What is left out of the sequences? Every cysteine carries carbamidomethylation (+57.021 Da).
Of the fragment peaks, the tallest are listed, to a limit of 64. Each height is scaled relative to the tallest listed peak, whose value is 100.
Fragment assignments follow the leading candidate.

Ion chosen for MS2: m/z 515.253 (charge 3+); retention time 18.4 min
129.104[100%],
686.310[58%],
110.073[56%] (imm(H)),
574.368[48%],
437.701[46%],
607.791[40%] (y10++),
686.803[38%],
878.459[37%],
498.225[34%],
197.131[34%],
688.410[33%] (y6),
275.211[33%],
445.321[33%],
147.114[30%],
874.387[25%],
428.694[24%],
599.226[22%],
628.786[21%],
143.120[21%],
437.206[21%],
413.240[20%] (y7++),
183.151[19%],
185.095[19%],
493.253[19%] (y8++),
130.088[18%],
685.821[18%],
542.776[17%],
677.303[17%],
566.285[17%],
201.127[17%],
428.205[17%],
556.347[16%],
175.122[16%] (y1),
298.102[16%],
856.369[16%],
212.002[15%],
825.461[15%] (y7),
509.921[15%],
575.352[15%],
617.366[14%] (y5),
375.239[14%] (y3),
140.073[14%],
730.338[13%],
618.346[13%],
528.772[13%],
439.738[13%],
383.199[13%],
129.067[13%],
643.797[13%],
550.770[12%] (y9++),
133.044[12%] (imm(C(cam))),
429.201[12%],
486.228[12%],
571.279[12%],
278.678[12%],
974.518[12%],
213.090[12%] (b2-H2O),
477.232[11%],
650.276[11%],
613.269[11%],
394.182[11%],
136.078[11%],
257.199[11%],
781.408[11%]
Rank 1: ETVNDCHAEIISR
Posterior probability: 99%
Other contenders: nothing close
PTMs: only the fixed ones
Cleavages seen: 8 of 12
Organism: Homo sapiens
Neutral mass: 1542.737 Da

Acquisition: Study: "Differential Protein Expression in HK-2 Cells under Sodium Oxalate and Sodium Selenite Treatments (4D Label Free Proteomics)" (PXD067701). Organism of origin: Homo sapiens. The protease here was trypsin. Acquired on Q Exactive with HCD.